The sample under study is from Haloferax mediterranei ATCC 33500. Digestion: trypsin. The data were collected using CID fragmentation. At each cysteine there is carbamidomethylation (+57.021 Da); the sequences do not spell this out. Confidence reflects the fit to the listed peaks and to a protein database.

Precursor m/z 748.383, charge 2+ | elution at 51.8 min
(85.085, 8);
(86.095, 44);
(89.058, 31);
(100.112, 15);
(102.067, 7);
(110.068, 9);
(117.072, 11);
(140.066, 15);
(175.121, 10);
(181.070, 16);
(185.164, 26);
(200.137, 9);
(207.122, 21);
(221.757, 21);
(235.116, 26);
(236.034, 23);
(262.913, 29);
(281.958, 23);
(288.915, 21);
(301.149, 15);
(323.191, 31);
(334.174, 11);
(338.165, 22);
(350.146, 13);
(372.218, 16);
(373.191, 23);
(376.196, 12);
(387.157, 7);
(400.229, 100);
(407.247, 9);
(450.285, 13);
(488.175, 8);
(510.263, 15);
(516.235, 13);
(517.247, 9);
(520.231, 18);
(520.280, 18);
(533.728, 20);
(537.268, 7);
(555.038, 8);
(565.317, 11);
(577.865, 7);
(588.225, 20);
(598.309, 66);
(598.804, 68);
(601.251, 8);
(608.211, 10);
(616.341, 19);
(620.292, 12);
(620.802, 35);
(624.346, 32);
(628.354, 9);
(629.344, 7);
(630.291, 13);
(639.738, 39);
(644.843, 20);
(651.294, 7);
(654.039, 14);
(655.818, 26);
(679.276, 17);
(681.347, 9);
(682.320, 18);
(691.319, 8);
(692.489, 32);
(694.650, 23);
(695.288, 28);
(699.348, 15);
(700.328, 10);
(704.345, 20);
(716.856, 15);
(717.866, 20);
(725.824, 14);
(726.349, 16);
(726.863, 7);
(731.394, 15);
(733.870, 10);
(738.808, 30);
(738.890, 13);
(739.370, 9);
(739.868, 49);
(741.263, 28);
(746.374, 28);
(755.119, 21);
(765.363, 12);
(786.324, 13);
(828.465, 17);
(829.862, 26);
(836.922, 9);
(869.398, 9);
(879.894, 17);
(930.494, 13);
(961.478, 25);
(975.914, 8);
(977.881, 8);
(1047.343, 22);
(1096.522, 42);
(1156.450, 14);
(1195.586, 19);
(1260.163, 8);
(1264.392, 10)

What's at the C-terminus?
Arginine, R.

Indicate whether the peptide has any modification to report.
Negative.

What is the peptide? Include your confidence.
GKDPHFWLDPQR (confidence 0.99)

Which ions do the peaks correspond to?
| m/z | ion |
|---|---|
| 400.229 | y3 |
| 598.309 | y9²⁺ |
| 739.868 | precursor-NH3²⁺ |
| 86.095 | L/I immonium |
| 1096.522 | b9 |
| 655.818 | y10²⁺ |
| 961.478 | y7 |
| 1195.586 | y9 |
| 682.320 | b6 |
| 301.149 | b3 |
| 350.146 | DPH internal |
| 175.121 | y1 |
| 739.370 | precursor-H2O²⁺ |
| 517.247 | b5-H2O |
| 681.347 | PHFWL internal |

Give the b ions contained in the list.
b3, b6 and b9.

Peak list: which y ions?
y1, y3, y7, y9 and y10.

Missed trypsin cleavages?
The number of missed sites is 1: after K2.

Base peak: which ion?
The identity of the m/z 400.229 peak is y3: the last 3 residues (PQR), charge 1+.